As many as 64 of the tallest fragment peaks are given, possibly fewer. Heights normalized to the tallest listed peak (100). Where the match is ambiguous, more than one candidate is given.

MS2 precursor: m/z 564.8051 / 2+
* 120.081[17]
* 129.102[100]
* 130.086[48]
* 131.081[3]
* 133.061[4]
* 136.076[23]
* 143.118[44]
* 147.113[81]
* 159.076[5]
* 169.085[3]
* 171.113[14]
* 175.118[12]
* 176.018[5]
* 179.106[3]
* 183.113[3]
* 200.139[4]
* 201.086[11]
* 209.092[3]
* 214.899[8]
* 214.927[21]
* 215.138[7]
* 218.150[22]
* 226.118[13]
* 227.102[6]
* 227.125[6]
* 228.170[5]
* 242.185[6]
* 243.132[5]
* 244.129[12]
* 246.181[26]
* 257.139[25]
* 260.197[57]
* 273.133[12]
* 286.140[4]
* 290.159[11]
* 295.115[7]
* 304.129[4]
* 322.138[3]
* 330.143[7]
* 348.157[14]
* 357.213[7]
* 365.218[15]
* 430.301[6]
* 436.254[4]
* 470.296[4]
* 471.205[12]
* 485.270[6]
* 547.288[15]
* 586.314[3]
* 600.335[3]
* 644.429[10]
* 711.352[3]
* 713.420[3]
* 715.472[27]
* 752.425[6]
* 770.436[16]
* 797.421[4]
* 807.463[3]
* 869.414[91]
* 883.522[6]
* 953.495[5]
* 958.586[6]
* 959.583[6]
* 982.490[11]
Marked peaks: 129.102 y_1-H2O, 869.414 b_7, 147.113 y_1, 260.197 y_2, 130.086 y_1-NH3, 136.076 immonium Y, 982.490 b_8, 357.213 y_3-H2O, 242.185 y_2-H2O, 159.076 b_2, 304.129 b_3-H2O, 131.081 a_2, 322.138 b_3, 807.463 y_6
Top candidate: ASYLRYDLK
Certainty: fairly high, 90%
Molecular formula: C52H81N13O15; Calculated mass: 1127.5975 Da; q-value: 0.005; Taxon: Brachypodium distachyon; Neutral mass: 1127.596 Da

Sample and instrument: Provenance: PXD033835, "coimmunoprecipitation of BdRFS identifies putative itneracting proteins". Derived from Brachypodium distachyon. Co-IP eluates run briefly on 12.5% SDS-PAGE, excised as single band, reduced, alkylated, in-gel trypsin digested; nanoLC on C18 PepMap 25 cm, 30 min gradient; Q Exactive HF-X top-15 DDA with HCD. Sample conditions: material: leaf; health: healthy; extract: co-immunoprecipitation eluate, in-gel trypsin digest. Enzymatic digestion was performed using trypsin. Note that fragments of known charge are reported as if singly charged.